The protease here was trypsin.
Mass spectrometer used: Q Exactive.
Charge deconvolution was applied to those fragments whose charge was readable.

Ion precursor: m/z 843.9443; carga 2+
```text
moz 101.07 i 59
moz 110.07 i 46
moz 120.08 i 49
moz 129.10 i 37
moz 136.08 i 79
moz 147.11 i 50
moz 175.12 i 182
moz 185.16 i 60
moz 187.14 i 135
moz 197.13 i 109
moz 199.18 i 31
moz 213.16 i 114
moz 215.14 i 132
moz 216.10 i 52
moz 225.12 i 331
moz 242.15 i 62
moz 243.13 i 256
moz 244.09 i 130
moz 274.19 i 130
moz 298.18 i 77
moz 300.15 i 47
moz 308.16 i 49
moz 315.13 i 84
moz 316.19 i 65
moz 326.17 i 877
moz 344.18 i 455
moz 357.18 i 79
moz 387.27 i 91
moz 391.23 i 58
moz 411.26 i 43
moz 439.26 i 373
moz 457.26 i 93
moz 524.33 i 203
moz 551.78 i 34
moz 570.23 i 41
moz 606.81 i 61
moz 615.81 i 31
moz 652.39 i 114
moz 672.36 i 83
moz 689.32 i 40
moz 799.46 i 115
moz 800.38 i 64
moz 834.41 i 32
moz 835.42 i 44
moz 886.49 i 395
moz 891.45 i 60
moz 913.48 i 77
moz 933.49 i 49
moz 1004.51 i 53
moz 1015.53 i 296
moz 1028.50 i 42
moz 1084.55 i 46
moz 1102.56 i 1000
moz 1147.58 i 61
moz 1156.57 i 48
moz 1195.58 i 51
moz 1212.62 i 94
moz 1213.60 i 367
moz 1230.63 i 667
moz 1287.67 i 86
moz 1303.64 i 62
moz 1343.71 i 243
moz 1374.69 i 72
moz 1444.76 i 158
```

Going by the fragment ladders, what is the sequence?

Precursor (2+) at m/z 843.9443: neutral mass 1685.874 Da.

Beginning at water plus a proton (19.018), read the y ions from the C-terminus:
y1 175.12: +156.10 = R
y2 274.19: +99.07 = V
y3 387.27: +113.08 = L/I
y4 524.33: +137.06 = H
y5 652.39: +128.06 = Q
y6 799.46: +147.07 = F
y7 886.49: +87.03 = S
y8 1015.53: +129.04 = E
y9 1102.56: +87.03 = S
y10 1230.63: +128.07 = Q
y11 1343.71: +113.08 = L/I
y12 1444.76: +101.05 = T
From the last y ion up to MH+: 242.12 = a gap (could be E + L/I, or K + N, or N + Q, in either order)

The b series is read from the N-terminus and starts from a proton (1.007):
b2 243.13: +242.12 = a gap (could be E + L/I, or K + N, in either order)
b3 344.18: +101.05 = T
b4 457.26: +113.08 = L/I
b6 672.36: +215.10 = a gap (could be N + T, or Q + S, in either order)

So far the sequence reads <gap 242.12>TLQSESFQHLVR, with masses in place of the unread parts. Leu and Ile weigh the same, so both are written L.

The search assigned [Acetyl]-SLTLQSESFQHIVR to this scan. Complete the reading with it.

242.12 = [Acetyl]-SL (calculated 242.127)
Total: 1685.874 Da calculated, 1685.874 Da from the precursor.

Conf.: 99%
Assignments: imm Q = 101.07; imm H = 110.07; imm F = 120.08; y1 = 175.12; internal IV-28 = 185.16; internal IV = 213.16; a2 = 215.14; internal QS = 216.10; b2-18 = 225.12; internal LQ = 242.15; b2 = 243.13; y2 = 274.19; a3 = 316.19; b3-18 = 326.17; b3 = 344.18; y3 = 387.27; b4-18 = 439.26; b4 = 457.26; y4 = 524.33; y9^2 = 551.78; y10-18^2 = 606.81; y10^2 = 615.81; y5 = 652.39; b6 = 672.36; y6 = 799.46; y7 = 886.49; y8 = 1015.53; y9-18 = 1084.55; y9 = 1102.56; y10-18 = 1212.62; y10-17 = 1213.60; y10 = 1230.63; y11 = 1343.71; y12 = 1444.76